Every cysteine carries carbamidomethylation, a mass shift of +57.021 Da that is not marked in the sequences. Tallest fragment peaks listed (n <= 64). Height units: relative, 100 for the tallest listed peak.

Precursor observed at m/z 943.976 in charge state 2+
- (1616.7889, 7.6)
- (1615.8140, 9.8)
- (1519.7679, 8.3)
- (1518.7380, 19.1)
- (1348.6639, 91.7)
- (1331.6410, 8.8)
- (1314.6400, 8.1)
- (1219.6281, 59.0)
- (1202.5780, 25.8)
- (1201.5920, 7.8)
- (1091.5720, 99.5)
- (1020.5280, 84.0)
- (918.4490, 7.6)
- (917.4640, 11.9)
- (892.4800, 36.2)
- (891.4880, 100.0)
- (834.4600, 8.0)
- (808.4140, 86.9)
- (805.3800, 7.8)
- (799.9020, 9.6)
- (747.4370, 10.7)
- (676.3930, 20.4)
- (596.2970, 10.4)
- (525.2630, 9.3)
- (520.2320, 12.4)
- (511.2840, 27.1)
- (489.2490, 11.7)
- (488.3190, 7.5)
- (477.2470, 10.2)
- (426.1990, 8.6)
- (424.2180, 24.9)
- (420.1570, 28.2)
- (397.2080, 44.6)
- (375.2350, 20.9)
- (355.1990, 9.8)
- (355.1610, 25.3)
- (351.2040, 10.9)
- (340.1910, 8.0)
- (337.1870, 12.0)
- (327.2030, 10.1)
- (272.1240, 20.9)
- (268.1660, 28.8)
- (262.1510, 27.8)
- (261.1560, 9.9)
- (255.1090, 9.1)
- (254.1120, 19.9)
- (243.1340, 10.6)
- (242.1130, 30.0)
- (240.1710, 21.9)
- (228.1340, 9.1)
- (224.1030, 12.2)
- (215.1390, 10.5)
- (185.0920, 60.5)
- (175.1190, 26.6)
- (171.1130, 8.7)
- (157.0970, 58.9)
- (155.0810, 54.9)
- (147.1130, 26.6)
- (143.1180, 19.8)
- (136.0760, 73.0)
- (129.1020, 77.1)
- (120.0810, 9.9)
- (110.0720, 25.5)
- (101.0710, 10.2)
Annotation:
101.0710	imm Q
143.1180	GI-CO internal
155.0810	PG internal
157.0970	a2
171.1130	GI internal
175.1190	y1
185.0920	b2
215.1390	TL internal
224.1030	SPG-H2O internal
242.1130	SPG internal
243.1340	IE internal
254.1120	b3-H2O
262.1510	y2
268.1660	PGI internal
272.1240	b3
355.1990	SPGI internal
375.2350	y3
397.2080	PGIE internal
426.1990	b5
488.3190	y4
525.2630	PGIEQ internal
676.3930	y6
747.4370	y7
799.9020	y16-NH3++
808.4140	y16++
834.4600	y8
891.4880	y9
1020.5280	y10
1091.5720	y11
1219.6281	y12
1331.6410	y13-NH3
1348.6639	y13
1615.8140	y16
Suggested sequence: SPSPGIEQAEGSASTLLSR
Confidence: 0.99
Formula: C78H131N23O31; From protein: RNA binding protein Jsn1 (NCU06199, Q7SBC4); Protein positions: 178-196; Protein's organism: Neurospora crassa; Precursor neutral mass: 1885.937 Da

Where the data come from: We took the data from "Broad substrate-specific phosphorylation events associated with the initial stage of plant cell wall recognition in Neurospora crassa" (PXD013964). Sample source (organism): Neurospora crassa. The sample: strain: FGSC 2489; genotype: wild type; medium: Vogel's salts, pre-grown on 2% sucrose; treatment: glucomannodextrins; dose: 2 mM; time: 2 minute. Cleavage enzyme: trypsin. MS instrument: Q Exactive.